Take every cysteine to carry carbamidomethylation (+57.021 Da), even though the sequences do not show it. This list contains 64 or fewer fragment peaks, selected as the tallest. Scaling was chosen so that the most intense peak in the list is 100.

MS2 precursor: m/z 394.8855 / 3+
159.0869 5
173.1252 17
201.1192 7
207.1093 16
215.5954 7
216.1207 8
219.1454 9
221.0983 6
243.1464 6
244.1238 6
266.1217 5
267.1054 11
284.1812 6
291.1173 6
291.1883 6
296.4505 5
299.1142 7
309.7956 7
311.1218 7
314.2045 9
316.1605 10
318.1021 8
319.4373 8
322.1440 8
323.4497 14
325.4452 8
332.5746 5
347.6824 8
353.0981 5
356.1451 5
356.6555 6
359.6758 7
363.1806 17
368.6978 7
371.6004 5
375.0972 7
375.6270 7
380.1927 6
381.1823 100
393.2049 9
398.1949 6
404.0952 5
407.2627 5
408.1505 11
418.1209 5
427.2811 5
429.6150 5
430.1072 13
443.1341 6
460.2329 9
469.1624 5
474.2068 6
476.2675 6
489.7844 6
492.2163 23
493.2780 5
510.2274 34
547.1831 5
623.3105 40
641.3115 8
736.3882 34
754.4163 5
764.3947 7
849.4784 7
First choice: VFSLLLEHD[Dehydrated]K (confidence 85%); or another sequence or form (confidence 15%)
Modifications: dehydration on D9
Formula: C56H87N13O15
Theoretical neutral mass: 1181.6445 Da
Mass error: -8.3 ppm
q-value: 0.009
Measured neutral mass: 1181.635 Da
Residues the ladder does not order: V1-S3, D9-K10
Peak annotations:
159.0869 5 ?
173.1252 17 SL-28 internal
201.1192 7 SL internal
207.1093 16 ?
215.5954 7 ?
216.1207 8 ?
219.1454 9 a(2)
221.0983 6 ?
243.1464 6 ?
244.1238 6 y(2)
266.1217 5 ?
267.1054 11 EH internal
284.1812 6 ?
291.1173 6 ?
291.1883 6 ?
296.4505 5 ?
299.1142 7 ?
309.7956 7 ?
311.1218 7 ?
314.2045 9 SLL internal
316.1605 10 b(3)-18
318.1021 8 ?
319.4373 8 ?
322.1440 8 ?
323.4497 14 ?
325.4452 8 ?
332.5746 5 ?
347.6824 8 ?
353.0981 5 ?
356.1451 5 ?
356.6555 6 ?
359.6758 7 ?
363.1806 17 y(3)-18
368.6978 7 y(6)^2
371.6004 5 ?
375.0972 7 ?
375.6270 7 ?
380.1927 6 ?
381.1823 100 y(3)
393.2049 9 ?
398.1949 6 ?
404.0952 5 ?
407.2627 5 ?
408.1505 11 ?
418.1209 5 ?
427.2811 5 ?
429.6150 5 ?
430.1072 13 ?
443.1341 6 ?
460.2329 9 ?
469.1624 5 ?
474.2068 6 ?
476.2675 6 ?
489.7844 6 ?
492.2163 23 y(4)-18
493.2780 5 ?
510.2274 34 y(4)
547.1831 5 ?
623.3105 40 y(5)
641.3115 8 ?
736.3882 34 y(6)
754.4163 5 ?
764.3947 7 ?
849.4784 7 y(7)

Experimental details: The sample was obtained from Pseudomonas phage LUZ19. Proteomic characterisation of purified virions of the lytic Pseudomonas aeruginosa phage LUZ19, done alongside cryo-electron microscopy of the virion structure and cryo-electron tomography of its attachment to host cells. A single sample was analysed to identify the virion proteins. Proteins were cut into peptides with trypsin. Data acquired on impact II.